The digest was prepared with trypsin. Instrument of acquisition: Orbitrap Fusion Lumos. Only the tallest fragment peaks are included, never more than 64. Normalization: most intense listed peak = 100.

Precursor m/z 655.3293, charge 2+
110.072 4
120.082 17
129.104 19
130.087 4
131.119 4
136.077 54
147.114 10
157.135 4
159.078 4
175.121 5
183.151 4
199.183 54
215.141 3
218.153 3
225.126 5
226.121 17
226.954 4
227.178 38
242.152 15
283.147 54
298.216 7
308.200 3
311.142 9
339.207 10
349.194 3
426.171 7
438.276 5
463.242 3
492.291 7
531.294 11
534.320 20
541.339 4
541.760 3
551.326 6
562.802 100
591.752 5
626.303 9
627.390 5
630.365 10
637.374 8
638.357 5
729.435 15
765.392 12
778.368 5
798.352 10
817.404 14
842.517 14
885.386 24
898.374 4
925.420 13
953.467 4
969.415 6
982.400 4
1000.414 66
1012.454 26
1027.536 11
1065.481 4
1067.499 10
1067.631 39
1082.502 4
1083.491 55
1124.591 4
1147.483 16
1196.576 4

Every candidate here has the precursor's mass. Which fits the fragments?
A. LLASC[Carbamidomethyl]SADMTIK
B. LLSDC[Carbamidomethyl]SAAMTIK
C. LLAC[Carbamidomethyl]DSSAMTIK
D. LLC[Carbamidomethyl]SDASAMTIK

Chosen: A (LLASC[Carbamidomethyl]SADMTIK). Matching the b and y ions to the spectrum gives 9 for A, 5 for B, 7 for C and 5 for D.

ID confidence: 99%
Peak annotations: 129.10 [y1-H2O], 130.09 [y1-NH3], 147.11 [y1], 199.18 [a2], 227.18 [b2], 298.22 [b3], 492.29 [y4], 765.39 [y7], 925.42 [y8], 1012.45 [y9], 1065.48 [y10-H2O], 1083.49 [y10], 1196.58 [y11]
Another precursor seems to contribute: YFDSGDYNMAK, 2+, precursor 655.77. Ions: 218.15 [y2], 311.14 [b2], 349.19 [y3], 426.17 [b3], 626.30 [y5], 798.35 [y7], 885.39 [y8], 1000.41 [y9], 1147.48 [y10]